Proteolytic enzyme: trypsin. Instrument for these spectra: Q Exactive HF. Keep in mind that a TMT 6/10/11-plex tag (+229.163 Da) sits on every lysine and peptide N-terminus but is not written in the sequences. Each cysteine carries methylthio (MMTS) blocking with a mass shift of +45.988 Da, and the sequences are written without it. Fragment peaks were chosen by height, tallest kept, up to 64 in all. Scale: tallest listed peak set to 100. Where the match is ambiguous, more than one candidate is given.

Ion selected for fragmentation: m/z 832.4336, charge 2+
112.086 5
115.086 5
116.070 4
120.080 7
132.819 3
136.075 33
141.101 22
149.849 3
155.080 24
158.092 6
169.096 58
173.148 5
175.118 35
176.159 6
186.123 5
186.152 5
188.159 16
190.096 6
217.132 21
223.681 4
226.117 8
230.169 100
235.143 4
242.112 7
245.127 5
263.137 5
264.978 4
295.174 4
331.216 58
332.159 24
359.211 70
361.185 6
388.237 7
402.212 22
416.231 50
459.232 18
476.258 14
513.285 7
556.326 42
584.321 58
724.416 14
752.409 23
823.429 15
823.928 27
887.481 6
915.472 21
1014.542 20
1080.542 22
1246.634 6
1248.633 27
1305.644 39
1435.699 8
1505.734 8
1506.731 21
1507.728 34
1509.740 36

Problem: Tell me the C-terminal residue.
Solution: Arginine, symbol R.

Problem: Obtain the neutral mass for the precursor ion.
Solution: The calculation (m/z − 1.00728) × 2 returns 1662.853 Da.

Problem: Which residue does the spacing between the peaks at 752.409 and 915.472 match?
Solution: Between the peaks lies a gap of 163.063, matching tyrosine (Y), for which the residue mass is 163.063.

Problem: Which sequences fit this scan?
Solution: EGPAPAYVSSGPFR
Conf.: confident, 99%
Other contenders: none

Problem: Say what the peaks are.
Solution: 112.086 imm(R-NH3) | 120.080 imm(F) | 136.075 imm(Y) | 141.101 int(PA-CO) | 155.080 int(GP) | 158.092 y1-NH3 | 169.096 int(PA) | 175.118 y1 | 217.132 int(PF-CO) | 226.117 int(GPA) | 230.169 whole tag | 235.143 int(YV-CO) | 242.112 int(SGP) | 245.127 int(PF) | 263.137 int(YV) | 331.216 a1 | 332.159 int(PAY) | 359.211 b1 | 388.237 a2 | 402.212 y3-NH3 | 416.231 b2 | 459.232 y4-NH3 | 476.258 y4 | 513.285 b3 | 556.326 a4 | 584.321 b4 | 724.416 a6 | 752.409 b6 | 823.429 prec-H2O^2 | 823.928 prec-H2O^2 isotope | 887.481 a7 | 915.472 b7 | 1014.542 b8 | 1080.542 y10 | 1248.633 y12 | 1305.644 y13